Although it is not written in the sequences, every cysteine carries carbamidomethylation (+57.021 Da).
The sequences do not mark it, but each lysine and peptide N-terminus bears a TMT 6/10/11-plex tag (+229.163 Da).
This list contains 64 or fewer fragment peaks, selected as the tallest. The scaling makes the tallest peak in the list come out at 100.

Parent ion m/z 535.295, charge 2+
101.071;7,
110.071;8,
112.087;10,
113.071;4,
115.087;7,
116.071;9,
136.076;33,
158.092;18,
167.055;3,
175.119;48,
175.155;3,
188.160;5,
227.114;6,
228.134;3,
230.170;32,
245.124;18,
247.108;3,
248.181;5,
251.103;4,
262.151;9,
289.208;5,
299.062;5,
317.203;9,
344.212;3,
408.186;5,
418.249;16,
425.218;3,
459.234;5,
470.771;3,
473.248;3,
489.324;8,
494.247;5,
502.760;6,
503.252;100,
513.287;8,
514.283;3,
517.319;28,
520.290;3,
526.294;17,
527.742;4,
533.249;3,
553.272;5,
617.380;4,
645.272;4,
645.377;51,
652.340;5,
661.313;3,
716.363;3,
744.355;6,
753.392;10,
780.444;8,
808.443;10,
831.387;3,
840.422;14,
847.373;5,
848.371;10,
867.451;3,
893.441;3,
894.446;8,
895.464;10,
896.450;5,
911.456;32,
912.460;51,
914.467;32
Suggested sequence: STVQYSR - secure, 99%
Monoisotopic mass: 1068.5767 Da | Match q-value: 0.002 | Protein's organism: Gallus gallus | Neutral mass: 1068.575 Da | Stretches of unproven order: none
Fragment annotation:
101.071: immonium Q
112.087: immonium R-17
136.076: immonium Y
158.092: y1-17
175.119: y1
228.134: int. VQ
230.170: whole tag
245.124: y2-17
251.103: int. YS
262.151: y2
289.208: a1
317.203: b1
408.186: y3-17
418.249: b2
425.218: y3
489.324: a3
517.319: b3
526.294: parent-18^2
553.272: y4
617.380: a4
645.377: b4
652.340: y5
753.392: y6
780.444: a5
808.443: b5
895.464: b6

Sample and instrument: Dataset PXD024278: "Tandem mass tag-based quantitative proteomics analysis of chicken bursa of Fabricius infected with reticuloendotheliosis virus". Sampled organism(s): Gallus gallus. Recorded for this sample: strain: specific-pathogen-free chicken; material: bursa of Fabricius; fraction: 8. Digestion protease: trypsin. Tandem mass spectra were obtained on Q Exactive Plus by means of HCD fragmentation.